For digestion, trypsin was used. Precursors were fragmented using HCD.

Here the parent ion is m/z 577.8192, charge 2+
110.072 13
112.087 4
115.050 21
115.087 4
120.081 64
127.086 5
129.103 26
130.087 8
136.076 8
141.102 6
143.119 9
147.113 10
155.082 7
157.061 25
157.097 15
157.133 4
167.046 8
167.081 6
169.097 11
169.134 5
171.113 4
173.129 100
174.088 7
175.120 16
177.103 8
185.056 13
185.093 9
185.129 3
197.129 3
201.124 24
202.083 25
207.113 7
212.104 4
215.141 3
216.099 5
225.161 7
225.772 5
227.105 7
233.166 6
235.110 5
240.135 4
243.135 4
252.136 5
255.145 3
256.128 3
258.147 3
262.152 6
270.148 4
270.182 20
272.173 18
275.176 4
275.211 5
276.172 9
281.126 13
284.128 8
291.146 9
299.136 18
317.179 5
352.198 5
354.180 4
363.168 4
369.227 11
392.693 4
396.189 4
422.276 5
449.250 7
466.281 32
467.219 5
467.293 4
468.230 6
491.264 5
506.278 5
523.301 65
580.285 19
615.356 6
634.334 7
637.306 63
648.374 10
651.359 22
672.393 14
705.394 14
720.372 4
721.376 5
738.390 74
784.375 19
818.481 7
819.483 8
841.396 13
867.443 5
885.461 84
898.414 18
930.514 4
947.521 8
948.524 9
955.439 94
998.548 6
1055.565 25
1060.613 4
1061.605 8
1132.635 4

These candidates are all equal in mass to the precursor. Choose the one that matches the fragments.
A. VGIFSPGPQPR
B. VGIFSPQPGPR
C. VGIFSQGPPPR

The answer is VGIFSQGPPPR, option C. Ion matches (b and y): 9 for A, 9 for B and 13 for C.

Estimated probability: 99%
Marked peaks: 175.120 (y1), 272.173 (y2), 369.227 (y3), 466.281 (y4), 523.301 (y5), 262.152 (y5^2), 651.359 (y6), 738.390 (y7), 885.461 (y8), 998.548 (y9), 1055.565 (y10), 157.097 (b2), 270.182 (b3), 255.145 (y2-NH3), 352.198 (y3-NH3), 449.250 (y4-NH3), 506.278 (y5-NH3), 634.334 (y6-NH3), 720.372 (y7-H2O), 867.443 (y8-H2O), 491.264 (y9-NH3^2), 129.103 (a2), 252.136 (internal GPP), 363.168 (internal FSQ), 112.087 (immonium R-NH3), 120.081 (immonium F)
Looks chimeric with: SNPSNPAIELGPEFKK, 3+, precursor 576.64. Ions: 147.113 (y1), 202.083 (b2), 275.211 (y2), 299.136 (b3), 422.276 (y3), 648.374 (y5), 705.394 (y6), 818.481 (y7), 947.521 (y8), 1060.613 (y9)